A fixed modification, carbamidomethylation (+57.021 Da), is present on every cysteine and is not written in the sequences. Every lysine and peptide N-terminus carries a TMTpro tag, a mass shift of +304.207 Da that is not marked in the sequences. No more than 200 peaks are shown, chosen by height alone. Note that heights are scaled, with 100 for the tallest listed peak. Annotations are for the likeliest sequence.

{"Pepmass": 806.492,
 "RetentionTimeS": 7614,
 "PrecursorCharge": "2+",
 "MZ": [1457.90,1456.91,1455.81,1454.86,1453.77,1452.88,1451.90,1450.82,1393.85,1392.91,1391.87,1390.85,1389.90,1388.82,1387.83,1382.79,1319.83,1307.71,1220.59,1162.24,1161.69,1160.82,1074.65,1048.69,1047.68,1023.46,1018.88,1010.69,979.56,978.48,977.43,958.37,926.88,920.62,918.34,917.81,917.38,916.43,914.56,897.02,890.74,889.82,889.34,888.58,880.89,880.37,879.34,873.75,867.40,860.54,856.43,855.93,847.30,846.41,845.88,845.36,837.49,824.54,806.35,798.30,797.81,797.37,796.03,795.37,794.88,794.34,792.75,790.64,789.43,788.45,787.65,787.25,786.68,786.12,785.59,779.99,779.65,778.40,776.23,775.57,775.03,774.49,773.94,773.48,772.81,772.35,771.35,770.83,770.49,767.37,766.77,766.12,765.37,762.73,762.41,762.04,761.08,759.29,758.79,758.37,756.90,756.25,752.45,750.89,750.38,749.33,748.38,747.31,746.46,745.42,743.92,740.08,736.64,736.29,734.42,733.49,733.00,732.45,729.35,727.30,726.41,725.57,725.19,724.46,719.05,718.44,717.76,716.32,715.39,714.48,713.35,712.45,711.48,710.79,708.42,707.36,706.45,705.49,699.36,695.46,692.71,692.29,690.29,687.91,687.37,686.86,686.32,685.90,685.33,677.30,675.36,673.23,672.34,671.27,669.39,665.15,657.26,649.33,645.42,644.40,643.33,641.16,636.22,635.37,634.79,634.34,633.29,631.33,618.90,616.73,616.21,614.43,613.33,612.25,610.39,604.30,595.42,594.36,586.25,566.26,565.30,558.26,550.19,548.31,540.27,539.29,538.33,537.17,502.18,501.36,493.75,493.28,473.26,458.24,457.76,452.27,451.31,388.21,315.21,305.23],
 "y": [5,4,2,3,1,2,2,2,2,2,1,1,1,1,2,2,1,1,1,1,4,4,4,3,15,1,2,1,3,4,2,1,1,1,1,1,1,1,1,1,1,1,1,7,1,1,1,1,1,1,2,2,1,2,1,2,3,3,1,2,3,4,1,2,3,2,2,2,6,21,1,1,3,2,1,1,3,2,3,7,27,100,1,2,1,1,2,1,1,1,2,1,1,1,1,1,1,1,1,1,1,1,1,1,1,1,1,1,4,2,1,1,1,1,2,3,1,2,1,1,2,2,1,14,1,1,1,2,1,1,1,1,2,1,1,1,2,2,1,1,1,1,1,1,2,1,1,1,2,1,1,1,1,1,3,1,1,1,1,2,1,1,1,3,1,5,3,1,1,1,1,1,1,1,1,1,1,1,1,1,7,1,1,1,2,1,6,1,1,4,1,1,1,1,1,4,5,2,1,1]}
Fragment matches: y(6) at 1047.68, y(3) at 724.46, b(2) at 565.30, b(5) at 888.58, y(2) at 538.33, a(3) at 634.34, y(1) at 451.31, b(6) at 1074.65, y(7) at 1160.82, b(1) at 452.27, b(7) at 1161.69, y(6) M+1 at 1048.69, y(4) at 837.49, y(3)-H2O at 706.45, y(2) M+1 at 539.29, y(3)-H2O M+1 at 707.36, b(2) M+1 at 566.26
Suggested sequence: M[+15.9949]LPLIWSK
Chance of being right: 0.99
Mods: oxidation on M1
Monoisotopic mass: 1610.9715 Da
Bond coverage: 6 of 7
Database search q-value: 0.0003
Residues the ladder does not order: P3-L4

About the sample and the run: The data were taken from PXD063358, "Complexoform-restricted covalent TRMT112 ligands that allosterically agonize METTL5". The specimen is from Homo sapiens. Sample details: strain: Ramos; material: cells; extract: streptavidin enrichment of probe-labelled proteins (protein-directed ABPP); method: TMT multiplex, MS3, Orbitrap; multiplexed conditions: DMSO or competitors FWG-1A, FWG-1B, FWG-2A, FWG-2B (50 µM, 3 h) followed by alkyne probes FWG-3A, FWG-3B, FWG-4A, FWG-4B (10 µM, 1 h); fraction: 03. Protease: trypsin. Fragmentation type: CID. Low-resolution MS/MS; allow 0.5 m/z on fragment masses.